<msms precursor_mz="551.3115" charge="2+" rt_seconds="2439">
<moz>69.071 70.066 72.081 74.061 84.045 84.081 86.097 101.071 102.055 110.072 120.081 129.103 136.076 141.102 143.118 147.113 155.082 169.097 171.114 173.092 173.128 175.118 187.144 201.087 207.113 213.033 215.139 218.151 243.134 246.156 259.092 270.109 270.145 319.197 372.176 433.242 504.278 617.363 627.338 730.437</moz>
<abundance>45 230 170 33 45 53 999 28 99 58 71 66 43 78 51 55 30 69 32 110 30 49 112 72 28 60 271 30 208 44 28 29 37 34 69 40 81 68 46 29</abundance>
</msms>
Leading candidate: IEELLANTAK, probability 99%
Modified residues: none | Monoisotopic mass: 1100.6077 Da | Error: +0.6 ppm | Cleavages seen: 8 of 9 | Source protein: Enolase (eno, A0A3F3HFR4) | Protein's organism: Fructobacillus tropaeoli
Annotated peaks: 147.113 [y1]; 218.151 [y2]; 319.197 [y3]; 433.242 [y4]; 504.278 [y5]; 617.363 [y6]; 243.134 [b2]; 372.176 [b3]; 129.103 [y1-H2O]; 215.139 [a2]; 155.082 [TA-H2O internal]; 173.092 [TA internal]; 259.092 [EE internal]; 74.061 [immonium T]; 84.045 [immonium E-H2O]; 84.081 [immonium K-NH3]; 86.097 [immonium L/I]; 102.055 [immonium E]

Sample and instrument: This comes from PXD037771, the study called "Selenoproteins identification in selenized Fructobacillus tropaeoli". Sample origin: Fructobacillus tropaeoli. Recorded for this sample: strain: CRL 2034; material: cell-free extract; medium: MRSf; time: 24 h growth; extract: size-exclusion chromatography selenium peak fraction, trypsin digest. Proteins were cut into peptides with trypsin. Instrument and fragmentation method: Q Exactive HF, HCD.